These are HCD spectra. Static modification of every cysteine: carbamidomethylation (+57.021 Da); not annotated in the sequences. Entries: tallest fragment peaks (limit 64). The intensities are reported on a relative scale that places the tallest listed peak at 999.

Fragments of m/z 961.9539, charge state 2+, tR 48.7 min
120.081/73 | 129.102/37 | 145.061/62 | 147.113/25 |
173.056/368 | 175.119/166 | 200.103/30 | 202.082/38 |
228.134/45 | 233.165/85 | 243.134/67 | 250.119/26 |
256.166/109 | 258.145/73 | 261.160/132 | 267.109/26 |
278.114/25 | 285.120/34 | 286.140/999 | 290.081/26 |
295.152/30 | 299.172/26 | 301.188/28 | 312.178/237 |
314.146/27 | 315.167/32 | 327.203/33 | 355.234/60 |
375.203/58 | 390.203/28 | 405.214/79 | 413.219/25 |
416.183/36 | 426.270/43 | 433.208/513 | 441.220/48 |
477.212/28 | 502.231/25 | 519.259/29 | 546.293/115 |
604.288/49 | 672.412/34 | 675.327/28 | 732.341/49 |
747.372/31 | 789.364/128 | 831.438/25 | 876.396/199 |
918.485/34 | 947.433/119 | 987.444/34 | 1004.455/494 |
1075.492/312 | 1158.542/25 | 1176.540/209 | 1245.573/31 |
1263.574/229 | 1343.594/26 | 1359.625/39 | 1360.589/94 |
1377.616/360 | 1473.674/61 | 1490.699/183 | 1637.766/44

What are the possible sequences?
[Carbamyl]-ELFLNSTAGASGGAYEHR
ID confidence: 99%

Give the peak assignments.
ion	m/z
y1	175.12
y2	312.18
y3	441.22
y4	604.29
y5	675.33
y6	732.34
y7	789.36
y8	876.40
y9	947.43
y10	1004.46
y11	1075.49
y12	1176.54
y13	1263.57
y14	1377.62
y15	1490.70
y16	1637.77
b1	173.06
b2	286.14
b3	433.21
b4	546.29
b6	747.37
y2-17	295.15
y13-18	1245.57
y14-17	1360.59
y15-17	1473.67
a1	145.06
a2	258.15
a3	405.21
int(AGA)	200.10
int(NS)	202.08
int(LN)	228.13
int(LF-28)	233.17
int(LF)	261.16
int(EH)	267.11
int(LNS)	315.17
int(FLN)	375.20
imm(F)	120.08